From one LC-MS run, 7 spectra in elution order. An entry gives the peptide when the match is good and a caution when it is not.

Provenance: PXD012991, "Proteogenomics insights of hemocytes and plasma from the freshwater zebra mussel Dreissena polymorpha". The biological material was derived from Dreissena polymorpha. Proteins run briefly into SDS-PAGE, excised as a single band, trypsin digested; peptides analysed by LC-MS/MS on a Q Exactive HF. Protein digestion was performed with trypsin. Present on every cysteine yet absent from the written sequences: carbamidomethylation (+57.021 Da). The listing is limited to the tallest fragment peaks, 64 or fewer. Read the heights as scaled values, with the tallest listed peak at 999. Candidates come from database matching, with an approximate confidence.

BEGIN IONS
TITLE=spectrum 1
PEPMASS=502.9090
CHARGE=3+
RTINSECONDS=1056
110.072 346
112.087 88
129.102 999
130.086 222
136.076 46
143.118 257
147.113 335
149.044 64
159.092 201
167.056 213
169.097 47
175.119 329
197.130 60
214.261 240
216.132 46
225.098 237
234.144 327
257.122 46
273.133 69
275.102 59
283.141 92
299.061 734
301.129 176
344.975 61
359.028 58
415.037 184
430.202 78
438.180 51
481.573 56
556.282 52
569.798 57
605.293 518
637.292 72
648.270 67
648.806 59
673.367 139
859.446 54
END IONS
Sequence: RSGEM(ox)AWARPDSK, probability 0.90
Mass error: +0.4 ppm
Bond coverage: 5 of 12
Interpreted peaks:
mz,ion
147.113,y1
234.144,y2
673.367,y6
859.446,y7
430.202,b4
648.270,b6
637.292,b11²⁺
129.102,y1-H2O
130.086,y1-NH3
216.132,y2-H2O
481.573,precursor-CH4SO³⁺
112.087,immonium R-NH3
159.092,immonium W

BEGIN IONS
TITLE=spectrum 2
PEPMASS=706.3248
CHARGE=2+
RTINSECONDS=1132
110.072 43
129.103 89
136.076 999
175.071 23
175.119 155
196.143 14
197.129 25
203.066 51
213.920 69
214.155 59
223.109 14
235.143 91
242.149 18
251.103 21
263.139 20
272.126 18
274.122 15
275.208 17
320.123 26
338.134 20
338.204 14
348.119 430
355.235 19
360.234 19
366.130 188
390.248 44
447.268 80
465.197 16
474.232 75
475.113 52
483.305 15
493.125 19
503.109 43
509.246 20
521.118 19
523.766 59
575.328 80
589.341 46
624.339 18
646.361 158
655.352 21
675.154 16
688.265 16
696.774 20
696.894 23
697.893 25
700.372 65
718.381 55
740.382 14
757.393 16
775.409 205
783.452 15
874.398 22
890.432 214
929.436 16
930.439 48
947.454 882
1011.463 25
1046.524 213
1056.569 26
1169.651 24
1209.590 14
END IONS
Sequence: no peptide assigned

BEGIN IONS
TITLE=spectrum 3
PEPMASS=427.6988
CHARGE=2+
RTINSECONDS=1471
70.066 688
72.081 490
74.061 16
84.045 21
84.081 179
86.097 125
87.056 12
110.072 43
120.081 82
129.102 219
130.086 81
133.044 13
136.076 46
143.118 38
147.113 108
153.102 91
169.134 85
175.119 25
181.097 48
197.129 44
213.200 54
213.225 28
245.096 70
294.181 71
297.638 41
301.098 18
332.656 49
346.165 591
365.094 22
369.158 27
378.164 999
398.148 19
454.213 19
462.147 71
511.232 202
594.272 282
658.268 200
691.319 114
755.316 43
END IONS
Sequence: (ac)-MAVCGFK, probability 0.70; something else, probability 0.30
Interpreted peaks:
mz,ion
147.113,y1
294.181,y2
511.232,y4
245.096,b2
129.102,y1-H2O
130.086,y1-NH3
332.656,y6-NH3²⁺
72.081,immonium V
84.081,immonium K-NH3
120.081,immonium F
133.044,immonium C(cam)

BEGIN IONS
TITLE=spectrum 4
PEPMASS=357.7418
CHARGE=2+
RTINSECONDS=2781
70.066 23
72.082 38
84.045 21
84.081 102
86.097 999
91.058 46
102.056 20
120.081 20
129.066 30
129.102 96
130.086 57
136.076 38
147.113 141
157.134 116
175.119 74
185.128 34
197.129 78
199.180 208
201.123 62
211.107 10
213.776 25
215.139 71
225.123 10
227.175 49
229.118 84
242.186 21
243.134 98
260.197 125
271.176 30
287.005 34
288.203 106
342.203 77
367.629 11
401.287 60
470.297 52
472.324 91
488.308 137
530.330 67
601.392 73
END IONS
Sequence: unassigned

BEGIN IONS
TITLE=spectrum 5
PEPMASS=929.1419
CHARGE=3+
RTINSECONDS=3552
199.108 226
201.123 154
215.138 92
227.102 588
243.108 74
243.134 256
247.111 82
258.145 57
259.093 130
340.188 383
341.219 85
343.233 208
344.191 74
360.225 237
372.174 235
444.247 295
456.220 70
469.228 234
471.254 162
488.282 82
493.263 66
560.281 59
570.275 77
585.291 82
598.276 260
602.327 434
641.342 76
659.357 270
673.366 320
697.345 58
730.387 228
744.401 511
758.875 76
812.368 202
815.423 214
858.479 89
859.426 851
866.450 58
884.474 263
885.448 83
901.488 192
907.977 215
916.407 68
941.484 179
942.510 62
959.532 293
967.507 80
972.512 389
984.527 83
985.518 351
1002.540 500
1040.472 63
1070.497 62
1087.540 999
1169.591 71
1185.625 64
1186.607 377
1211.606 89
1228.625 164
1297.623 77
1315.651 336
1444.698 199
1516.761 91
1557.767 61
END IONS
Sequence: unidentified

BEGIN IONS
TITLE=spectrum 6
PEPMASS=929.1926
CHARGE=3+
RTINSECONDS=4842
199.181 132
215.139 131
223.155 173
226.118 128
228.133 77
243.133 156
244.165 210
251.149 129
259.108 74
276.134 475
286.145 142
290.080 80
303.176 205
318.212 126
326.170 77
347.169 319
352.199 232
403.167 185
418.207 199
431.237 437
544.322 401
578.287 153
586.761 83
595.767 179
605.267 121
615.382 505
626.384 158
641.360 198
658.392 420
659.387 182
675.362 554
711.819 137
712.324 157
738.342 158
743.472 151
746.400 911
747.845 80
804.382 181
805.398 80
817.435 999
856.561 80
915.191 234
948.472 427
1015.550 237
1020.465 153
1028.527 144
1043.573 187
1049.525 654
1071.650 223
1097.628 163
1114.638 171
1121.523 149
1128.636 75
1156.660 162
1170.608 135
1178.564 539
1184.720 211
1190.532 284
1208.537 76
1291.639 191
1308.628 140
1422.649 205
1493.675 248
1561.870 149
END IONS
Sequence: no confident match

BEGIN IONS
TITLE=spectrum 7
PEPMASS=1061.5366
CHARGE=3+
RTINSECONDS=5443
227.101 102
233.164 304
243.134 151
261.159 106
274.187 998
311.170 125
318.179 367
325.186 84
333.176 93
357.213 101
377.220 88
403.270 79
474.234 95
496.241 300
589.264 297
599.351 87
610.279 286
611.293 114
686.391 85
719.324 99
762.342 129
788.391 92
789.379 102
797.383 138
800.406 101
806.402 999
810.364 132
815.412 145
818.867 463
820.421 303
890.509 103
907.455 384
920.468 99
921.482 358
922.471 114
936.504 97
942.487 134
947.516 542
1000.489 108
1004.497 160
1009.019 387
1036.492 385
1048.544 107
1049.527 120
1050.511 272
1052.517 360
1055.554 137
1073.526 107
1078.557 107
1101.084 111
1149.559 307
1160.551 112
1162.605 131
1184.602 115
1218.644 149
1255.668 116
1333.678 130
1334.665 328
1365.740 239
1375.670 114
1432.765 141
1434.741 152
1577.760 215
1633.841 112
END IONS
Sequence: unidentified